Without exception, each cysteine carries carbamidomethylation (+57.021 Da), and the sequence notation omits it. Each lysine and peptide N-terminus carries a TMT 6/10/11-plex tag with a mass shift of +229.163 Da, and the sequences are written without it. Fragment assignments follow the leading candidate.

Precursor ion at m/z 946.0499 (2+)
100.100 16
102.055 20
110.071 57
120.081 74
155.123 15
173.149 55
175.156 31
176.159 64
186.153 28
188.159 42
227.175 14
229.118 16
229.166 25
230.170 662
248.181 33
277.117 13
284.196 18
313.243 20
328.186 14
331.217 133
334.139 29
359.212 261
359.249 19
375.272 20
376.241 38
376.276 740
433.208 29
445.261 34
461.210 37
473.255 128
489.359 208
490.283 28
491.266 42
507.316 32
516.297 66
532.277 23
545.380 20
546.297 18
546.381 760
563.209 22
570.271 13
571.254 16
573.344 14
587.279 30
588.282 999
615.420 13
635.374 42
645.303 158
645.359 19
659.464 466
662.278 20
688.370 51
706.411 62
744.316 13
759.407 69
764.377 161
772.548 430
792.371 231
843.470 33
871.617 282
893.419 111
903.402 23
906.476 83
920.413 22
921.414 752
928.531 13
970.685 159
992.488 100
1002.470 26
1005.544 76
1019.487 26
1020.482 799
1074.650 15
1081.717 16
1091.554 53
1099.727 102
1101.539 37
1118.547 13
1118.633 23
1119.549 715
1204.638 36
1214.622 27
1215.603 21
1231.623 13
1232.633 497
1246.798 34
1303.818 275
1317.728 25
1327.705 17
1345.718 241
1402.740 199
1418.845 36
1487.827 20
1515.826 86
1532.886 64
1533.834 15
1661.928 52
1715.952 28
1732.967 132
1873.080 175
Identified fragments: 102.06 Imm-E | 120.08 Imm-F | 227.18 internal LL | 229.12 internal EV | 230.17 whole tag | 277.12 internal FE | 284.20 internal LLG | 328.19 internal EVV | 331.22 a1 | 334.14 internal GFE | 359.21 b1 | 359.25 y1-NH3 | 376.28 y1 | 433.21 internal GFEV | 445.26 a2 | 473.26 b2 | 489.36 y2 | 546.38 y3 | 570.27 b3-H2O | 571.25 b3-NH3 | 588.28 b3 | 645.30 b4 | 659.46 y4 | 764.38 a5 | 772.55 y5 | 792.37 b5 | 871.62 y6 | 893.42 a6 | 903.40 b6-H2O | 921.41 b6 | 970.69 y7 | 992.49 a7 | 1002.47 b7-H2O | 1020.48 b7 | 1081.72 y8-H2O | 1091.55 a8 | 1099.73 y8 | 1101.54 b8-H2O | 1119.55 b8 | 1204.64 a9 | 1214.62 b9-H2O | 1215.60 b9-NH3 | 1232.63 b9 | 1246.80 y9 | 1303.82 y10 | 1317.73 a10 | 1327.71 b10-H2O | 1345.72 b10 | 1402.74 b11 | 1418.85 y11 | 1487.83 a12 | 1515.83 b12 | 1532.89 y12
Interpretation: ENDGFEVVLLGIK
ID confidence: 99%
Alternatives: n/a
Molecular formula: C81[13C]8H145N17[15N]2O25 | Theoretical neutral mass: 1890.0868 Da | Precursor error: -0.8 ppm | Residues whose order the peaks leave open: none

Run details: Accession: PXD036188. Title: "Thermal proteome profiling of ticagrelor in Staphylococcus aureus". The specimen is from Staphylococcus aureus. Sample details: tmt mix: ticagrelor doses and temperatures (2D thermal proteome profiling). Proteolysis: trypsin. Mass spectrometer used: Q Exactive.